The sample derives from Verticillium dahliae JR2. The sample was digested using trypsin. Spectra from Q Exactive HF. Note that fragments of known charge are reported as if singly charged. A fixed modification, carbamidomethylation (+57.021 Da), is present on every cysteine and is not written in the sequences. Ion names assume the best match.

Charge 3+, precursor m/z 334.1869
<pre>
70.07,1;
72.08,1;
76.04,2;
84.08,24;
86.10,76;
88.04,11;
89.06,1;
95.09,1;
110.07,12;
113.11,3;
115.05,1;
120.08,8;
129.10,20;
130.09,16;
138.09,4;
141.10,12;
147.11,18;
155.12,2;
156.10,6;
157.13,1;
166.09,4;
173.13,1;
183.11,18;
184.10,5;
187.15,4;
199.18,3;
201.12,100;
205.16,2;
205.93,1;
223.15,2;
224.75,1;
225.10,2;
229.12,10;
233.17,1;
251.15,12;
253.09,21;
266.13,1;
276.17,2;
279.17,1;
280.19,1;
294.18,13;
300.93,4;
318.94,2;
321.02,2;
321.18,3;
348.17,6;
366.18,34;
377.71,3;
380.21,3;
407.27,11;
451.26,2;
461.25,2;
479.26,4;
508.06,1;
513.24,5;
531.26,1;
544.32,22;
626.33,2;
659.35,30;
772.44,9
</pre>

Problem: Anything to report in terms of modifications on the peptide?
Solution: No, there is none to report.

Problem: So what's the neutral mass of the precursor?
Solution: 999.539 Da = 3 × (m/z − 1.00728).

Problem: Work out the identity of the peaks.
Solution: 147.11 y1 +K; 294.18 y2 +F; 407.27 y3 +L; 544.32 y4 +H; 659.35 y5 +D; 772.44 y6 +L; 229.12 b2 +DL; 129.10 y1-H2O; 130.09 y1-NH3; 276.17 y2-H2O; 321.18 y5-H2O^2; 377.71 y6-H2O^2; 88.04 a1; 201.12 a2; 225.10 int DH-CO; 251.15 int HL; 253.09 int DH; 366.18 int LDH; 479.26 int LLDH; 513.24 int DHLF; 84.08 imm(K-NH3); 86.10 imm(L/I); 110.07 imm(H); 120.08 imm(F)

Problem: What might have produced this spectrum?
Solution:
  DLLDHLFK, 0.99

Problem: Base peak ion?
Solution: m/z 201.12 is a2: the first 2 residues (DL), charge 1+, minus CO.

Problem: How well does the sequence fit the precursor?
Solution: m/z calculated: 334.1869. Resulting error: -0.1 ppm.

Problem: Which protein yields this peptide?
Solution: Importin N-terminal domain-containing protein (BJF96_g6215, A0A2J8FCX7), residues 542 to 549.